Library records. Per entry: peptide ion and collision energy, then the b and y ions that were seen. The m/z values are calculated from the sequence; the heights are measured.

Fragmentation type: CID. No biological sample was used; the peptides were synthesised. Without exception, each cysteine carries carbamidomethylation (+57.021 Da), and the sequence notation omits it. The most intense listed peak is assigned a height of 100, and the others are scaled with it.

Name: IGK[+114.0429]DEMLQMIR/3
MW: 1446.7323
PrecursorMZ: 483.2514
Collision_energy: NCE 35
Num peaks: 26
171.113 2 b2
175.119 7 y1
274.155 11 y4++
288.203 17 y2
329.164 2 b5++
330.697 15 y5++
394.684 13 b6++
396.217 6 y6++
413.251 12 b3
419.243 62 y3
451.226 39 b7++
460.738 3 y7++
515.255 17 b8++
518.252 1 y8++
528.278 5 b4
547.302 100 y4
580.776 11 b9++
637.318 2 b10++
639.321 12 y9++
657.320 9 b5
660.386 24 y5
667.831 34 y10++
788.361 30 b6
791.427 2 y6
901.445 7 b7
1029.503 1 b8

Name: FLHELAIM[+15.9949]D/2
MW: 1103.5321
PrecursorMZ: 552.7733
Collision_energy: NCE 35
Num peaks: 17
261.160 5 b2
264.134 3 b4++
281.080 59 y2
356.195 1 b6++
394.164 30 y3
398.219 10 b3
412.737 5 b7++
465.201 13 y4
486.255 100 b8++
527.261 5 b4
578.285 3 y5
640.345 21 b5
707.328 3 y6
711.382 44 b6
824.466 96 b7
844.387 3 y7
971.502 3 b8

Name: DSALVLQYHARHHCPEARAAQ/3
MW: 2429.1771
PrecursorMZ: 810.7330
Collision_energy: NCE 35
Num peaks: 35
274.103 4 b3
387.187 8 b4
486.256 6 b5
516.289 14 y5
520.241 5 y9++
588.770 5 y10++
599.340 3 b6
627.833 4 b11++
645.331 2 y6
666.821 14 y11++
696.363 6 b12++
702.339 18 y12++
727.398 1 b7
742.384 37 y7
764.892 16 b13++
770.869 33 y13++
844.907 11 b14++
852.400 37 y14++
890.462 2 b8
902.415 19 y8
916.430 43 y15++
957.955 18 b16++
972.972 100 y16++
993.474 2 b17++
1022.506 55 y17++
1027.521 5 b9
1039.474 8 y9
1071.524 2 b18++
1079.048 15 y18++
1098.558 5 b10
1114.566 4 y19++
1142.561 5 b20++
1176.533 3 y10
1254.659 5 b11
1391.718 7 b12

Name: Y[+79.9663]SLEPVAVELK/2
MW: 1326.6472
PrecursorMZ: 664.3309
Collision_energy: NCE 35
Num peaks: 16
260.197 2 y2
329.710 1 y6++
331.069 5 b2
389.239 15 y3
444.153 6 b3
488.308 8 y4
559.345 9 y5
573.196 37 b4
755.466 100 y7
769.317 5 b6
840.354 5 b7
884.509 17 y8
939.422 16 b8
997.593 5 y9
1068.465 3 b9
1181.549 2 b10

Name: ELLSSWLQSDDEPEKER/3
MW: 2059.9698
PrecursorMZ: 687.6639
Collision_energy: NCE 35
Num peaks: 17
243.134 3 b2
329.680 1 y5++
356.218 2 b3
394.201 1 y6++
451.714 1 y7++
509.228 3 y8++
552.744 22 y9++
616.773 32 y10++
673.315 54 y11++
766.355 54 y12++
787.394 1 y6
809.871 75 y13++
829.445 1 b7
853.387 100 y14++
902.421 2 y7
909.929 39 y15++
1017.448 2 y8

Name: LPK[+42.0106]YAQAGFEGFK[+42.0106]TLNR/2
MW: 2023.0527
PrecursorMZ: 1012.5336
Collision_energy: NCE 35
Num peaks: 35
289.162 2 y2
381.250 24 b3
402.246 6 y3
503.294 26 y4
503.769 8 y8++
544.313 13 b4
605.814 1 y10++
615.350 15 b5
673.399 26 y5
740.881 1 y13++
743.409 23 b6
761.390 1 b13++
814.446 26 b7
820.468 13 y6
822.412 2 y14++
871.467 8 b8
877.489 66 y7
907.465 14 y15++
955.992 66 y16++
1006.532 14 y8
1018.536 2 b9
1147.578 22 b10
1153.600 22 y9
1204.600 4 b11
1210.621 100 y10
1281.659 67 y11
1351.668 8 b12
1409.717 35 y12
1480.754 42 y13
1521.774 11 b13
1622.821 3 b14
1643.818 27 y14
1735.905 4 b15
1813.923 4 y15
1849.948 3 b16

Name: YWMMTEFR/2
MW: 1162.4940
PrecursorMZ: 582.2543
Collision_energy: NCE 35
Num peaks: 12
322.187 27 y2
350.150 52 b2
451.230 6 y3
481.190 14 b3
500.723 3 y7++
552.278 17 y4
612.231 3 b4
683.318 29 y5
713.279 2 b5
814.359 100 y6
842.321 3 b6
1000.438 3 y7

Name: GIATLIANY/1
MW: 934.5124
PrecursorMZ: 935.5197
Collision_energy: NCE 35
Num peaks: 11
296.124 3 y2
343.198 4 b4
367.161 16 y3
456.282 43 b5
480.245 27 y4
569.366 100 b6
593.329 10 y5
640.403 96 b7
694.377 28 y6
754.446 84 b8
765.414 15 y7

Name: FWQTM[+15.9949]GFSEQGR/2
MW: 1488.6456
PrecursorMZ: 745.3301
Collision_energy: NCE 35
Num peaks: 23
232.140 7 y2
334.155 31 b2
360.199 21 y3
462.214 18 b3
464.203 2 y8++
489.242 19 y4
514.727 1 y9++
563.261 11 b4
576.274 80 y5
578.756 34 y10++
671.796 21 y11++
710.297 28 b5
723.342 19 y6
767.318 4 b6
780.363 95 y7
914.387 23 b7
927.399 39 y8
1001.419 7 b8
1028.447 100 y9
1130.461 9 b9
1156.505 53 y10
1258.520 10 b10
1315.541 3 b11

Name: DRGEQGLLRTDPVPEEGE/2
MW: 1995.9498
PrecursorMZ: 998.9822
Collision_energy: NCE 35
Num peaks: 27
334.124 2 y3
458.199 4 b4
560.220 95 y5
563.802 9 b10++
564.762 6 y10++
586.258 2 b5
621.315 31 b11++
659.288 2 y6
706.357 2 y13++
719.376 3 b13++
756.363 78 b7
767.902 1 b14++
832.424 18 b15++
869.448 4 b8
871.368 2 y8
896.945 30 b16++
925.456 6 b17++
941.469 100 y17++
972.416 2 y9
1025.549 3 b9
1126.596 20 b10
1128.517 10 y10
1241.623 99 b11
1411.706 2 y13
1437.745 1 b13
1539.765 2 y14
1725.829 3 y16

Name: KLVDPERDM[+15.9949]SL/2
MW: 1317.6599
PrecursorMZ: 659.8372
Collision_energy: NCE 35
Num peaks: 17
242.186 2 b2
341.255 6 b3
341.692 2 b6++
366.169 2 y3
456.282 70 b4
550.774 3 b9++
553.334 2 b5
594.290 4 b10++
595.790 1 y10++
637.297 5 y5
682.377 2 b6
838.478 1 b7
863.393 100 y7
953.505 5 b8
978.420 14 y8
1077.488 14 y9
1190.572 10 y10

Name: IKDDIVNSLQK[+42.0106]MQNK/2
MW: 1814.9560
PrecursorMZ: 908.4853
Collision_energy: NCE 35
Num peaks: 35
261.156 3 y2
357.213 6 b3
389.214 7 y3
399.721 3 b7++
443.237 5 b8++
472.240 17 b4
499.779 7 b9++
520.255 22 y4
585.324 15 b5
648.862 3 b11++
672.869 4 y11++
684.393 37 b6
690.360 31 y5
714.382 2 b12++
730.382 3 y12++
778.411 3 b13++
787.896 4 y13++
798.436 17 b7
818.419 35 y6
835.433 12 b14++
851.943 15 y14++
885.468 16 b8
931.503 22 y7
998.552 23 b9
1018.535 41 y8
1126.610 25 b10
1132.578 100 y9
1231.646 68 y10
1296.716 23 b11
1344.730 22 y11
1427.756 24 b12
1459.757 13 y12
1555.815 16 b13
1574.784 26 y13
1669.858 3 b14

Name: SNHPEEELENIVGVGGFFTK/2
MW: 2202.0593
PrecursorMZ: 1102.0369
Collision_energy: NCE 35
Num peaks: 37
339.141 9 b3
395.229 7 y3
542.297 4 y4
565.237 5 b5
569.816 1 y11++
599.319 8 y5
656.340 83 y6
694.279 8 b6
755.409 13 y7
774.370 2 b14++
812.430 100 y8
823.322 15 b7
911.499 53 y9
932.970 22 y17++
936.406 22 b8
978.460 3 b18++
1001.499 67 y18++
1024.583 18 y10
1028.984 5 b19++
1058.521 6 y19++
1065.448 27 b9
1138.625 35 y11
1179.491 17 b10
1267.668 26 y12
1292.575 43 b11
1380.752 23 y13
1391.644 72 b12
1448.665 14 b13
1509.795 18 y14
1547.734 69 b14
1604.755 7 b15
1638.837 12 y15
1661.777 4 b16
1767.880 7 y16
1808.845 6 b17
1864.933 67 y17
1955.913 3 b18